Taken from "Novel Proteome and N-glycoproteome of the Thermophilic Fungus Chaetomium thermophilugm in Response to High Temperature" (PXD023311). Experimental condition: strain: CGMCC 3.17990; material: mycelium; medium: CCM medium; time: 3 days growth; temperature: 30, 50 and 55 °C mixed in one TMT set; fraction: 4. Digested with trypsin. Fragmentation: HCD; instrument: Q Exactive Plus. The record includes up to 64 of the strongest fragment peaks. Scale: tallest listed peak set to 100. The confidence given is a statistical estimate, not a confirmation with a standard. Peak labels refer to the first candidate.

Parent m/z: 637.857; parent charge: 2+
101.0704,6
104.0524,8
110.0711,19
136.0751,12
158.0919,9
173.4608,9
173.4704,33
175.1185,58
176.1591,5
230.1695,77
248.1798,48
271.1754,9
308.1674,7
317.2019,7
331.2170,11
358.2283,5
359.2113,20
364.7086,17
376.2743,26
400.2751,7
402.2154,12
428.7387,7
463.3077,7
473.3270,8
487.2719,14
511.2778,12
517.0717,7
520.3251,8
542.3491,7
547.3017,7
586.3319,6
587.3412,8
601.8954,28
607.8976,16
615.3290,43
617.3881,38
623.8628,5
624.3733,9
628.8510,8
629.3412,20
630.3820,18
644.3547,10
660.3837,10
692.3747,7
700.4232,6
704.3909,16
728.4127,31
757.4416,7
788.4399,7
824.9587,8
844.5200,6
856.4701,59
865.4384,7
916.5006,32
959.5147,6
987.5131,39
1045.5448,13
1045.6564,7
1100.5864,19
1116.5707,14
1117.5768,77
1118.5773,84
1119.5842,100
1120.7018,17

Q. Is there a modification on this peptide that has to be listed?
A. Yes. To be listed: a TMT 6/10/11-plex tag on the N-terminus.

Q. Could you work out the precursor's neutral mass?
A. Take the m/z, subtract 1.00728, multiply what remains by 2, and you get 1273.699 Da.

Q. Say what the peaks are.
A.
y(1)	175.1185
y(4)	547.3017
y(5)	660.3837
y(6)	788.4399
y(7)	916.5006
b(1)	359.2113
b(2)	487.2719
b(3)	615.3290
b(4)	728.4127
b(5)	856.4701
b(6)	987.5131
b(7)	1100.5864
y(1)-NH3	158.0919
y(2)-NH3	271.1754
y(3)-NH3	402.2154
a(1)	331.2170
a(6)	959.5147
p-H2O++	628.8510
p-NH3++	629.3412
imm. Q	101.0704
imm. M	104.0524
tag ion	230.1695

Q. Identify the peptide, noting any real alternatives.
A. (tmt)-EQQLQMLR
Confidence: 0.99

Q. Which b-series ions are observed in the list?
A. b1, b2, b3, b4, b5, b6 and b7.